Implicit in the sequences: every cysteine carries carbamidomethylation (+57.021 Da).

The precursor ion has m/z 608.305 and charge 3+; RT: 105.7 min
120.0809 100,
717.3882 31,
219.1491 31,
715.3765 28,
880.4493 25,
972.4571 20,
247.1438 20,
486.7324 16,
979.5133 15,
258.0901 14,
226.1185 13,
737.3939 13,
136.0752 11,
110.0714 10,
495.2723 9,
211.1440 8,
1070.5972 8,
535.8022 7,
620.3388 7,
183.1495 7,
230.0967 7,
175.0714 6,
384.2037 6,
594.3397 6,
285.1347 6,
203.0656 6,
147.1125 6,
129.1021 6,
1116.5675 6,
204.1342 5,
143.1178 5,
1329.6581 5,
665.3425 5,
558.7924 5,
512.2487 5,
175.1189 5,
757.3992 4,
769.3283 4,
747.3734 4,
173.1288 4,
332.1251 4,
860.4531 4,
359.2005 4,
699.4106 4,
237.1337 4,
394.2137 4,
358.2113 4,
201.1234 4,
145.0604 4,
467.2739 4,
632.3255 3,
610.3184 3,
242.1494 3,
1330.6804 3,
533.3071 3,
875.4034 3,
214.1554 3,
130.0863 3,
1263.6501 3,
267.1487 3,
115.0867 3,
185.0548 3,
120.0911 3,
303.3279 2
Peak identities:
110.0714	H immonium
120.0809	F immonium
136.0752	Y immonium
173.1288	int. SL-CO
175.0714	a2
175.1189	y1
183.1495	int. PI-CO
185.0548	b2-H2O
201.1234	int. SL
203.0656	b2
211.1440	int. PI
237.1337	int. HV
285.1347	int. FH
332.1251	b3-H2O
358.2113	int. FPI
359.2005	y7++
384.2037	int. FHV
495.2723	int. PIFH
533.3071	y5
558.7924	y10++
594.3397	int. PIFHV
620.3388	y6
632.3255	y11++
717.3882	y7
737.3939	y13++
757.3992	int. PIFHVY
880.4493	y8
979.5133	y9
1116.5675	y10
1263.6501	y11
Assignment: DSFPIFHVYPSSSLAR (confidence 90%)
Monoisotopic mass: 1821.9050 Da; Matched intensity: 56%; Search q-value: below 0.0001; Neutral mass: 1821.893 Da

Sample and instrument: Peptides were generated by digestion with trypsin. Peptides were fragmented with HCD.